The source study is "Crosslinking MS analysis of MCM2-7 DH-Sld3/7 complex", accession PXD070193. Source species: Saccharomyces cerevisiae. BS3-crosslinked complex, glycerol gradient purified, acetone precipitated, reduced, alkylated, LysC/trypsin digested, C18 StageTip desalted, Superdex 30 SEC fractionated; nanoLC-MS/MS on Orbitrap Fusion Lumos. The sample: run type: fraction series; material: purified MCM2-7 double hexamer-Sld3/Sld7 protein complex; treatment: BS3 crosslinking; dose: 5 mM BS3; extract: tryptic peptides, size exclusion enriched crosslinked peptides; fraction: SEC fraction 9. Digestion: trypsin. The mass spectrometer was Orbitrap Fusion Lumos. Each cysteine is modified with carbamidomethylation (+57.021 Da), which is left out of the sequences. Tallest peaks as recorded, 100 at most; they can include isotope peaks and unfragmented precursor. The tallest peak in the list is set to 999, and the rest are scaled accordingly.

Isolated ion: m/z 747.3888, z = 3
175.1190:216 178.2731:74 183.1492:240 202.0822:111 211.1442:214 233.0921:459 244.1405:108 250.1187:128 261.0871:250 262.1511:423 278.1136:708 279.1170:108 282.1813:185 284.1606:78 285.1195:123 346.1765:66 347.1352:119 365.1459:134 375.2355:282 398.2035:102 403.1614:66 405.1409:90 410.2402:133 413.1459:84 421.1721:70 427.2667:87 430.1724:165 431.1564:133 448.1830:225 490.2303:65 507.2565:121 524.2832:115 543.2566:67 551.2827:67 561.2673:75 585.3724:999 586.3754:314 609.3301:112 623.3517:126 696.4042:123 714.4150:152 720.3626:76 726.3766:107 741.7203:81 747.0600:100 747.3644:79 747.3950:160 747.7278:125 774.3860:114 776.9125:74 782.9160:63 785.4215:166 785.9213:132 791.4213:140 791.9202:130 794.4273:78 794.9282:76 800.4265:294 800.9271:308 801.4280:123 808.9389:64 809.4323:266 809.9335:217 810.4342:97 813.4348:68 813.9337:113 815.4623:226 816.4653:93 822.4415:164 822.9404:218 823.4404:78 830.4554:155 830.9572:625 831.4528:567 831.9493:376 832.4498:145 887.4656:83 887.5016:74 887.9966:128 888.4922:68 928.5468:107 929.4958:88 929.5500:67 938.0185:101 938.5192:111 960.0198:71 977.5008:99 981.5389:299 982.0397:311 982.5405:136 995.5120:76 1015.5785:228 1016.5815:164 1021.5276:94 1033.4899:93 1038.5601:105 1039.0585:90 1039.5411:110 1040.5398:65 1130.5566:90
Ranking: unknown
Precursor neutral mass: 2239.145 Da